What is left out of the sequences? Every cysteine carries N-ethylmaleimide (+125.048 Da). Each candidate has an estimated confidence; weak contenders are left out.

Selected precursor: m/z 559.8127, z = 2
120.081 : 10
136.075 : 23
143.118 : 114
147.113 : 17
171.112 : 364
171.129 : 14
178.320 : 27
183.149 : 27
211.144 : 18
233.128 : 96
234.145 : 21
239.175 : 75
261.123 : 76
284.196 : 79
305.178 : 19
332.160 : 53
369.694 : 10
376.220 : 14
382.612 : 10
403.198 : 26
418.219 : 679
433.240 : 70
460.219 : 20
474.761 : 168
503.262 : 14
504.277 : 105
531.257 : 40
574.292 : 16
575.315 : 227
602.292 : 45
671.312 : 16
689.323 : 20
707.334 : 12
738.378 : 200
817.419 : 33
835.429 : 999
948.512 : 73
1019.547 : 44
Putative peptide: VALPYAAGAASK (0.99)
Error: -2.1 ppm | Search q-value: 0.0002 | Order not fixed by the main ion series: none
Matched peaks:
147.113: y1+
234.145: y2+
305.178: y3+
376.220: y4+
433.240: y5+
504.277: y6+
575.315: y7+
738.378: y8+
369.694: y8++
835.429: y9+
418.219: y9++
948.512: y10+
474.761: y10++
1019.547: y11+
171.112: b2+
284.196: b3+
817.419: y9-H2O+
143.118: a2+
183.149: LP-CO internal
211.144: LP internal
233.128: PY-CO internal
261.123: PY internal
332.160: PYA internal
403.198: PYAA internal
460.219: PYAAG internal
531.257: PYAAGA internal
136.075: imm(Y)

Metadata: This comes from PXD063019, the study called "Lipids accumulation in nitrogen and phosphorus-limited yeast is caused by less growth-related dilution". Organisms in this study: Yarrowia lipolytica and Rhodotorula toruloides. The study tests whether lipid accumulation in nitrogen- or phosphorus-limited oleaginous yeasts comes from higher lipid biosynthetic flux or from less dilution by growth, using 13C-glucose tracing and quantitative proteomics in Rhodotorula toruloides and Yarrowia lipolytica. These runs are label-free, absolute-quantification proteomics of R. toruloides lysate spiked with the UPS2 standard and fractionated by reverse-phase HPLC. The sample: strain: IFO0880; material: cells; method: label-free data-dependent acquisition, Orbitrap Fusion Lumos. Digest: trypsin. Spectra were acquired by HCD fragmentation.